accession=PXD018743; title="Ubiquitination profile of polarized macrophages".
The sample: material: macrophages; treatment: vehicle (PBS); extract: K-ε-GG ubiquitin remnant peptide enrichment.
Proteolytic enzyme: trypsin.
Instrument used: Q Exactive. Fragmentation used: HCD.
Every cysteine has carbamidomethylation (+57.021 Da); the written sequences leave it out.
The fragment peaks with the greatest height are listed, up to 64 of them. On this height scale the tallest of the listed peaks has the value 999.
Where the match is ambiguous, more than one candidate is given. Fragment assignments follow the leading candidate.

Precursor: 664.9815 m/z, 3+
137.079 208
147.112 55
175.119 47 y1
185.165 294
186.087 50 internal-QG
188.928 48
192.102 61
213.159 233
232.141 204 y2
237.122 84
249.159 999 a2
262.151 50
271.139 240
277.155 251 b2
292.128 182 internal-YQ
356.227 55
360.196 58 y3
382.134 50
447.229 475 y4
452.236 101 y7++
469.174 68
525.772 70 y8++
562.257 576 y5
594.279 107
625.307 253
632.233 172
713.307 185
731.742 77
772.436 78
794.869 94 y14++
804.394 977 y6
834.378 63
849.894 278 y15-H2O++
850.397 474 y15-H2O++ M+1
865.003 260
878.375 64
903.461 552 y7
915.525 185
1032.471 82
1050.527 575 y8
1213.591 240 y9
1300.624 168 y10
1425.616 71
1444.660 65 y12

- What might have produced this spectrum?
  IYQGSSGSYFVK(gg)DSQGR
Match probability: 90%
Alternatives: none